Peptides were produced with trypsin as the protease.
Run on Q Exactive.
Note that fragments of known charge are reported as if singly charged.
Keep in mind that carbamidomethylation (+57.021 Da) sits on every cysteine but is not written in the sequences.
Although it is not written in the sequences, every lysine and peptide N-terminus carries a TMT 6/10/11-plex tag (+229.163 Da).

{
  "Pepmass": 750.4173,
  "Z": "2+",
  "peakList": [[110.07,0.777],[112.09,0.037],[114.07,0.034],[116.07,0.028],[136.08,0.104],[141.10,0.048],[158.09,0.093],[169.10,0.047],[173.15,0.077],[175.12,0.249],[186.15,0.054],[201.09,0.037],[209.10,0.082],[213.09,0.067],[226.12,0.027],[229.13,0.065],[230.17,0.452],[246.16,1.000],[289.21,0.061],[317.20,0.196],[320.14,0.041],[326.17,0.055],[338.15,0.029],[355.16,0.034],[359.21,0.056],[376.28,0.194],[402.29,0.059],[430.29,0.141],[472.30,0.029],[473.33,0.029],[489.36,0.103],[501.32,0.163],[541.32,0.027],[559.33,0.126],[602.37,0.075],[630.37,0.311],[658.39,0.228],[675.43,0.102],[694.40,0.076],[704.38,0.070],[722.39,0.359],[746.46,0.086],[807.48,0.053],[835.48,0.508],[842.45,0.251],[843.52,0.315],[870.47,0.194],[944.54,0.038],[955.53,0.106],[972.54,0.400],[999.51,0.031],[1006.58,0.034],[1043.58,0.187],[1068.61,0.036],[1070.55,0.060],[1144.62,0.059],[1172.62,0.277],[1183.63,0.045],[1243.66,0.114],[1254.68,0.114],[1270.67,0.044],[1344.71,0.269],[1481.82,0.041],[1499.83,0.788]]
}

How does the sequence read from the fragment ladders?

Converting the precursor at m/z 750.4173 (2+) to neutral mass gives 1498.820 Da.

y-ion series, C-terminus onward, starting at 19.018 (water plus a proton):
y1 175.12: +156.10 = R
y2 246.16: +71.04 = A
y? 658.39: +412.23 = a gap (residues unknown)
y? 870.47: +212.08 = a mass that would fit D + P
y? 999.51: +129.04 = E
y? 1070.55: +71.04 = A
y? 1183.63: +113.08 = L/I
End of the y ladder to MH+: 316.20 = S with the terminal +229.16

b ions in order from the N-terminus, measured from a proton (1.007):
b1 317.20: +316.19 = S with the terminal +229.16
b2 430.29: +113.09 = L/I
b3 501.32: +71.03 = A
b4 630.37: +129.05 = E
b6 842.45: +212.08 = a mass that would fit D + P
b7 955.53: +113.08 = L/I
b8 1068.61: +113.08 = L/I
b? 1254.68: +186.07 = a mass that would fit W, or A + D, or E + G
Last b ion to whole peptide (MH+, less water): 227.14 = a mass that would fit A + R, or L/I + N, or Q + V

The steps fix SLAE[212.08]LL[186.07]AR, where a mass stands for residues that they leave open. I and L are not distinguished.

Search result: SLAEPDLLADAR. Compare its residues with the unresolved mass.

Gap 212.08 -> PD (212.080)
Gap 186.07 -> AD (186.064)
Whole peptide: calculated 1498.819 Da, measured 1498.820.

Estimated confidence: 99%
Assignments:
m/z 112.09: immonium R-NH3
m/z 158.09: y1-NH3
m/z 175.12: y1
m/z 229.13: y2-NH3
m/z 230.17: intact tag
m/z 246.16: y2
m/z 289.21: a1
m/z 317.20: b1
m/z 326.17: PDL internal
m/z 402.29: a2
m/z 430.29: b2
m/z 473.33: a3
m/z 501.32: b3
m/z 602.37: a4
m/z 630.37: b4
m/z 658.39: y6
m/z 842.45: b6
m/z 870.47: y8
m/z 955.53: b7
m/z 999.51: y9
m/z 1068.61: b8
m/z 1070.55: y10
m/z 1183.63: y11
m/z 1254.68: b10
m/z 1499.83: p